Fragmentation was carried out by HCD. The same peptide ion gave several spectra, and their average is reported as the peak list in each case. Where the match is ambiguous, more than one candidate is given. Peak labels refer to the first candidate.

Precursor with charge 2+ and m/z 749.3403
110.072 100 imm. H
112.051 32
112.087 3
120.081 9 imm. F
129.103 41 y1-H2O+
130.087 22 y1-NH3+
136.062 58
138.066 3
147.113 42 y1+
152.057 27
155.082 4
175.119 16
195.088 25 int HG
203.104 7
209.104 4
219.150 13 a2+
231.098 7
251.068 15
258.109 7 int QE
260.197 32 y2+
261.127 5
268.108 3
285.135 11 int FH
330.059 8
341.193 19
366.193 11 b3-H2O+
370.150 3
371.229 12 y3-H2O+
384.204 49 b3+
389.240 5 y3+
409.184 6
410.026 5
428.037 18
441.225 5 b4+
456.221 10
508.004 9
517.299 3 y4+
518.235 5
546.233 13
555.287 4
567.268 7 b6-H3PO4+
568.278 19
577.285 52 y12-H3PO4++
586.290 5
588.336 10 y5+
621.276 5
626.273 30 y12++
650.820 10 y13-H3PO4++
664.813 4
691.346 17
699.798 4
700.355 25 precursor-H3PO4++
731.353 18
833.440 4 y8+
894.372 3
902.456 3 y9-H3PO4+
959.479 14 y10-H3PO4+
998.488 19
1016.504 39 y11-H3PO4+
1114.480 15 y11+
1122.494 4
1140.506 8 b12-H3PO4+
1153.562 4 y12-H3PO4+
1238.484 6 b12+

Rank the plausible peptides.
- VFHGGS(+79.97)GSTAQEIK, good, 90%

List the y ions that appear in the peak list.
y1, y2, y3, y4, y5, y8, y11 and y12.

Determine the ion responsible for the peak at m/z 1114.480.
The ion at m/z 1114.480 is y11+, corresponding to the last 11 residues (GGSGSTAQEIK), charge 1+.

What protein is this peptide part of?
Fructose-bisphosphate aldolase class 2 (fbaA, P0AB71), residues 263 to 276.

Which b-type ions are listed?
b3, b4 and b12.